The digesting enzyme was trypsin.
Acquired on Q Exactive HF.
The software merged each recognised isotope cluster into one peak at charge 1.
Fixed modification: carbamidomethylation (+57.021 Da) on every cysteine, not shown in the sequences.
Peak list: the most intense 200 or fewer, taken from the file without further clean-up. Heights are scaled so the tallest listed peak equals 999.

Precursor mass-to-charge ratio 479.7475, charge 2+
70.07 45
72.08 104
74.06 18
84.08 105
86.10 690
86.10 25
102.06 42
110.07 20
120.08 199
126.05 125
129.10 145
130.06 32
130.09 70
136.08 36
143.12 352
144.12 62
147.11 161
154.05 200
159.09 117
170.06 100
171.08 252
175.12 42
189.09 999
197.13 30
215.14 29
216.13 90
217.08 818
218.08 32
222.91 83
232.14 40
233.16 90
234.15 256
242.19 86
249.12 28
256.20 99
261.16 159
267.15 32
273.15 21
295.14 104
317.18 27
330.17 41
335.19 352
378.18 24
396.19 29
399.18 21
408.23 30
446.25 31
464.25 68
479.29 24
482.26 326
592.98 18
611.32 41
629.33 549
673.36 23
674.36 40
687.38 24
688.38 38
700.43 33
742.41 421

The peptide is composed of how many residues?
Length: 8 residues.

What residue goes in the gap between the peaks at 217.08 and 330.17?
For a gap of 113.09, the match is leucine or isoleucine (L/I), with residue mass 113.08.

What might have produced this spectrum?
SEIFFTSK
Conf.: confident, 99%

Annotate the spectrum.
y(1)+: 147.11
y(2)+: 234.15
y(3)+: 335.19
y(4)+: 482.26
y(5)+: 629.33
y(6)+: 742.41
b(2)+: 217.08
b(3)+: 330.17
y(1)-H2O+: 129.10
y(1)-NH3+: 130.09
y(2)-H2O+: 216.13
y(3)-H2O+: 317.18
y(4)-H2O+: 464.25
y(5)-H2O+: 611.32
a(2)+: 189.09
internal-IF-CO: 233.16
internal-FT: 249.12
internal-IF: 261.16
internal-FF-CO: 267.15
internal-FF: 295.14
internal-FFT-H2O: 378.18
internal-FFT: 396.19
internal-IFF: 408.23
Imm-T: 74.06
Imm-K-NH3: 84.08
Imm-L/I: 86.10
Imm-E: 102.06
Imm-F: 120.08
b(2)+ iso1: 218.08

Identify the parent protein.
NADP-dependent oxidoreductase domain-containing protein (BJF96_g7386, A0AA45AJE7), residues 76 to 83 (not unique: other genes encoding it, 1).

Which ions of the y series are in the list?
y1, y2, y3, y4, y5 and y6.